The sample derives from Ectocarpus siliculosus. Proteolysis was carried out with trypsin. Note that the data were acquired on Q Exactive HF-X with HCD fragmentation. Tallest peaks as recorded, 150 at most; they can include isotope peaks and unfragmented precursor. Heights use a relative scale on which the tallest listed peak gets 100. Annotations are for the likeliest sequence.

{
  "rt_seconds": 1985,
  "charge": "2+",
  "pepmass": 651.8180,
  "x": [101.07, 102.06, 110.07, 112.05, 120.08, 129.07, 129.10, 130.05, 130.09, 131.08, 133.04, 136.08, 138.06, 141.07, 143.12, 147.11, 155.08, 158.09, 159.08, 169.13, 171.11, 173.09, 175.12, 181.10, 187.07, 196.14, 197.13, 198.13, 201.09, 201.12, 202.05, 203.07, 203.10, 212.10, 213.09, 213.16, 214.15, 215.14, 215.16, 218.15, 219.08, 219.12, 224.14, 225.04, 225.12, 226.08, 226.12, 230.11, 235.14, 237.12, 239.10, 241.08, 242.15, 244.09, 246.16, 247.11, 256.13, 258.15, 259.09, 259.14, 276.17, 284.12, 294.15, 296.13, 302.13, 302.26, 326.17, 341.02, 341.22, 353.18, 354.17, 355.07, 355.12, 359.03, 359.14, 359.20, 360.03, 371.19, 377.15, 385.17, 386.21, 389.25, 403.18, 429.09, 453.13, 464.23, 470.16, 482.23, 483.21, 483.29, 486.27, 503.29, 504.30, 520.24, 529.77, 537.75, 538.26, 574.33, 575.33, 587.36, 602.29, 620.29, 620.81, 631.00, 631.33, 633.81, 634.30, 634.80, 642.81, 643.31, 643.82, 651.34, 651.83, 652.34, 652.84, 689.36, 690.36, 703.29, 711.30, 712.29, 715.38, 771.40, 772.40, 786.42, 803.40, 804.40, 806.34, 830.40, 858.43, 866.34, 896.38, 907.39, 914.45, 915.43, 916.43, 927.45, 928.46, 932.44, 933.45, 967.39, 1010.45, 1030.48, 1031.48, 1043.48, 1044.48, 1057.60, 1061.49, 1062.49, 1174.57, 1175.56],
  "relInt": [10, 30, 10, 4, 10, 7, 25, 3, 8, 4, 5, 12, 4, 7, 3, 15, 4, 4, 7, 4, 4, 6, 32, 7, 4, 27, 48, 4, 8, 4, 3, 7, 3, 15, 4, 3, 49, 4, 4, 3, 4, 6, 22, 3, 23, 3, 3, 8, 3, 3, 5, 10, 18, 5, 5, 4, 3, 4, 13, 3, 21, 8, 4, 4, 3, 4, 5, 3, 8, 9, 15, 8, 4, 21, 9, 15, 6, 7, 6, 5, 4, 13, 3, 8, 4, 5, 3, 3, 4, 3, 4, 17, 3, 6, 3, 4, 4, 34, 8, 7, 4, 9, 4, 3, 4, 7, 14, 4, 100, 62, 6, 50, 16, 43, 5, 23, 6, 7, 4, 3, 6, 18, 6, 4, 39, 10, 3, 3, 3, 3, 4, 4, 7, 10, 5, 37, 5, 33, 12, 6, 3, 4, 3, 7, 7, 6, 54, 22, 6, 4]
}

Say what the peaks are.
{"175.12": "y(1) +R", "276.17": "y(2) +T", "389.25": "y(3) +L", "503.29": "y(4) +N", "574.33": "y(5) +A", "689.36": "y(6) +D", "803.40": "y(7) +N", "932.44": "y(8) +E", "1061.49": "y(9) +E", "1174.57": "y(10) +L", "242.15": "b(2) +QL", "371.19": "b(3) +E", "158.09": "y(1)-NH3", "259.14": "y(2)-NH3", "486.27": "y(4)-NH3", "1043.48": "y(9)-H2O", "224.14": "b(2)-H2O", "225.12": "b(2)-NH3", "353.18": "b(3)-H2O", "354.17": "b(3)-NH3", "482.23": "b(4)-H2O", "483.21": "b(4)-NH3", "711.30": "b(6)-H2O", "896.38": "b(8)-H2O", "1010.45": "b(9)-NH3", "101.07": "a(1)", "214.15": "a(2)", "642.81": "p-H2O++", "159.08": "internal DA-CO", "187.07": "internal DA", "197.13": "internal LT-H2O", "215.14": "internal LT", "226.08": "internal EN-H2O", "241.08": "internal EE-H2O", "244.09": "internal EN", "259.09": "internal EE", "102.06": "imm. E", "198.13": "internal LT-H2O M+1", "215.16": "a(2) M+1", "504.30": "y(4) M+1", "575.33": "y(5) M+1", "643.31": "p-H2O++ M+1", "643.82": "p-H2O++ M+2", "690.36": "y(6) M+1", "804.40": "y(7) M+1", "933.45": "y(8) M+1", "1044.48": "y(9)-H2O M+1", "1062.49": "y(9) M+1"}

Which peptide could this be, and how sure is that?
QLEENDANLTR - 0.99

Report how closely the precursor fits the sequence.
Referenced to the computed m/z of 651.8179, the error is +0.2 ppm.

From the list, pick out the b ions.
b2 and b3.